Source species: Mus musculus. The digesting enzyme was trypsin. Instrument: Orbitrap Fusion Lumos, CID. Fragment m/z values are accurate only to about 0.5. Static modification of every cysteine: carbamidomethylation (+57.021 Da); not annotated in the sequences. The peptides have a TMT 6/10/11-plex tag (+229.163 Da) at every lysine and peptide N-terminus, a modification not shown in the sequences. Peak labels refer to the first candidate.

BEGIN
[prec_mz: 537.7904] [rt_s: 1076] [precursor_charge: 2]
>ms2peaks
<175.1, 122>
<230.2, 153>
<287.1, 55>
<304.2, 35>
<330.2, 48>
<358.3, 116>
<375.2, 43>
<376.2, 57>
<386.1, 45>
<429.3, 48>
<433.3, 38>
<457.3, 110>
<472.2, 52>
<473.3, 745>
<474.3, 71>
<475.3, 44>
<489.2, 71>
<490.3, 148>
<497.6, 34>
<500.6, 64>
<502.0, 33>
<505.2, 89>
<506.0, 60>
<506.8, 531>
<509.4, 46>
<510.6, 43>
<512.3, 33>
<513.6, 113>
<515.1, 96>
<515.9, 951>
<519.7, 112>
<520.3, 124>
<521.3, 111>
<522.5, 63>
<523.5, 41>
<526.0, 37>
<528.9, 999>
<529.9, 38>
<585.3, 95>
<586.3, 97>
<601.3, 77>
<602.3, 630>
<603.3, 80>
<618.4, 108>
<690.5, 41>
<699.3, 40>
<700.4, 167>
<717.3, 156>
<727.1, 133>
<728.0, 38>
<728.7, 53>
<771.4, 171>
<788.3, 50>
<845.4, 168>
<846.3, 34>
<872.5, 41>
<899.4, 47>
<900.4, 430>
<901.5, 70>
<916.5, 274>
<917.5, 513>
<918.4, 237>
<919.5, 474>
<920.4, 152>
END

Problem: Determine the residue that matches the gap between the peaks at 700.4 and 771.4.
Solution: Gap 71.0: alanine (A), residue mass 71.0.

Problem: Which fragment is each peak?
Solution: 175.1 is y1, 304.2 is y2, 375.2 is y3, 489.2 is y4, 602.3 is y5, 717.3 is y6, 358.3 is b1, 473.3 is b2, 586.3 is b3, 700.4 is b4, 771.4 is b5, 900.4 is b6, 287.1 is y2-NH3, 472.2 is y4-NH3, 585.3 is y5-NH3, 699.3 is y6-H2O, 330.2 is a1, 872.5 is a6, 528.9 is precursor-H2O^2, 474.3 is b2 M+1, 603.3 is y5 M+1, 901.5 is b6 M+1

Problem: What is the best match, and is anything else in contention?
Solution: {"QDLNAER": "high, 99%"}

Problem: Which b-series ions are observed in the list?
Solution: b1, b2, b3, b4, b5 and b6.

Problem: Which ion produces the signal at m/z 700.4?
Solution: The peak at m/z 700.4 comes from b4, that is, the first 4 residues (QDLN), charge 1+.